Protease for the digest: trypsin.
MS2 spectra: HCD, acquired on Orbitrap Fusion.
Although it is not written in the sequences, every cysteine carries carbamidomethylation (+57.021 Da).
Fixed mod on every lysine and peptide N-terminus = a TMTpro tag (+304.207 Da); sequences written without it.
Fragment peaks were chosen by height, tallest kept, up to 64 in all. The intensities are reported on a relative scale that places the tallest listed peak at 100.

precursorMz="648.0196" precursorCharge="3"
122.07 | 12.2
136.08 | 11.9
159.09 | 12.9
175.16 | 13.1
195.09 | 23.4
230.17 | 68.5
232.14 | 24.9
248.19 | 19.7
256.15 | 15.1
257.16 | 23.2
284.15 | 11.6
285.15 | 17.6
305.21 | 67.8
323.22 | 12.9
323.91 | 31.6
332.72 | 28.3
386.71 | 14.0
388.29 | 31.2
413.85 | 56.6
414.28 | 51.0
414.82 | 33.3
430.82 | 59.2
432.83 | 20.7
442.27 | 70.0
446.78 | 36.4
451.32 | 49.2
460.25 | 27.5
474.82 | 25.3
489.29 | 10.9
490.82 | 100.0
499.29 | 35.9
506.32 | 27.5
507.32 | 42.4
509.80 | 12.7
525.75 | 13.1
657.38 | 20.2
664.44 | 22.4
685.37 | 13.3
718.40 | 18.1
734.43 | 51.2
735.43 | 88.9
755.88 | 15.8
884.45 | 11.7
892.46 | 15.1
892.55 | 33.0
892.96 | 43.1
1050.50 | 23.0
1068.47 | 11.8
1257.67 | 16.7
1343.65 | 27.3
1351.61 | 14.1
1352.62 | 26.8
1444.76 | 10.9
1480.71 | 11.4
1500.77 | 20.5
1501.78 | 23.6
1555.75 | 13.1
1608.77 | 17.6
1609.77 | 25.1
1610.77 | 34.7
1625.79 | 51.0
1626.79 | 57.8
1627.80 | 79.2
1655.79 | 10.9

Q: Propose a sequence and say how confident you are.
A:
#1 HGWSYDVEGRK (very high, 99%)

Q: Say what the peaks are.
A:
* 136.08 = Imm-Y
* 159.09 = Imm-W
* 305.21 = tag ion
* 332.72 = y3++
* 386.71 = b4++
* 414.28 = a1
* 442.27 = b1
* 446.78 = y5++
* 451.32 = y1
* 499.29 = b2
* 525.75 = b6++
* 657.38 = a3
* 664.44 = y3
* 685.37 = b3
* 892.55 = y5
* 1050.50 = b6
* 1257.67 = y8
* 1500.77 = y10
* 1501.78 = y10 isotope

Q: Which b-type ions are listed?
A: b1, b2, b3, b4 and b6.